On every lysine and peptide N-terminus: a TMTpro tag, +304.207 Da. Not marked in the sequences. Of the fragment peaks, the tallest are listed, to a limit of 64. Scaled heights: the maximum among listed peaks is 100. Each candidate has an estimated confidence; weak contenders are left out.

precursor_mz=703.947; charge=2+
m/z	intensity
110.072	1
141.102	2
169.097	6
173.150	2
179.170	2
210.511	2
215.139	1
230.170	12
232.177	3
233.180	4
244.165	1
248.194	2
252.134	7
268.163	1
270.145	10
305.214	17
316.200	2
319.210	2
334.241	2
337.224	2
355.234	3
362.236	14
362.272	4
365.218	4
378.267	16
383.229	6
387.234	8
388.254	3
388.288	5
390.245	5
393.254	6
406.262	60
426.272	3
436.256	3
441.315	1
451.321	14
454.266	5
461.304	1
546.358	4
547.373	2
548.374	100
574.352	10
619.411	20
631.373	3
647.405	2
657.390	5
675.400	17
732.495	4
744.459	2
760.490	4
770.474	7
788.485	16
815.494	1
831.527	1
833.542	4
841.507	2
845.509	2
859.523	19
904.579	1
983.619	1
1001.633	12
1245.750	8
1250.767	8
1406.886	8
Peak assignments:
  451.321 y1
  548.374 y2
  619.411 y3
  732.495 y4
  833.542 y5
  904.579 y6
  1001.633 y7
  406.262 b1
  574.352 b3
  675.400 b4
  788.485 b5
  859.523 b6
  983.619 y7-H2O
  657.390 b4-H2O
  770.474 b5-H2O
  841.507 b6-H2O
  378.267 a1
  546.358 a3
  647.405 a4
  760.490 a5
  831.527 a6
  1406.886 p
  141.102 int PA-CO
  169.097 int PA
  215.139 int TL
  252.134 int PAT-H2O
  270.145 int PAT
  383.229 int PATL
  454.266 int PATLA
  305.214 tag ion
First choice: TPATLAPK
Match confidence: 0.99
Next best: none
Modifications: only the fixed ones | Calculated mass: 1405.8790 Da | Backbone bonds with an ion: 7 of 7 | Measured neutral mass: 1405.879 Da | Order taken from the database: none

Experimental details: Sample origin: Homo sapiens. Proteolytic enzyme: trypsin. Instrument for these spectra: Q Exactive HF-X. Note that fragments of known charge are reported as if singly charged.